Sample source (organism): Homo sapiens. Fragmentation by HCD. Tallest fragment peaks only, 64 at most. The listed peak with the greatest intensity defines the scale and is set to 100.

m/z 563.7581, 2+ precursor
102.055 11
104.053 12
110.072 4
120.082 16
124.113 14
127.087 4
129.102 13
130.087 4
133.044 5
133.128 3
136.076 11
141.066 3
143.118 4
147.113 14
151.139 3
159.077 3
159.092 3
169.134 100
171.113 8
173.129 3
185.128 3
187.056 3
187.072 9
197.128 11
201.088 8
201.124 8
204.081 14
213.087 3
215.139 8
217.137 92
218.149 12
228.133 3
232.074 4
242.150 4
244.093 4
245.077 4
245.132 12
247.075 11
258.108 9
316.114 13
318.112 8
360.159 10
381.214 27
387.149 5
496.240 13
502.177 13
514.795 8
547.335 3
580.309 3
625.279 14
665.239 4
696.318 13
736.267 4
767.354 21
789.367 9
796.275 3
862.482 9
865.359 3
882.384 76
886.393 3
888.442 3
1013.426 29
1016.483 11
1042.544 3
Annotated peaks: y(1) (147.113) | y(2) (218.149) | y(3) (381.214) | y(4) (496.240) | y(5) (625.279) | y(6) (696.318) | y(7) (767.354) | y(8) (882.384) | y(9) (1013.426) | b(2) (245.132) | b(3) (360.159) | y(1)-H2O (129.102) | y(1)-NH3 (130.087) | y(2)-NH3 (201.124) | y(8)-NH3 (865.359) | a(2) (217.137) | int DA-CO (159.077) | int DA (187.072) | int AE (201.088) | int ED (245.077) | int MD (247.075) | int DAA (258.108) | int AED (316.114) | int MDA (318.112) | int DAAE (387.149) | E immonium (102.055) | M immonium (104.053) | Y immonium (136.076)
Top hit: IMDAAEDYAK - 99%
Molecular formula: C48H75N11O18S
Precursor error: +0.4 ppm
Intensity explained: 61%
Species: Homo sapiens
Residues the ladder does not order: none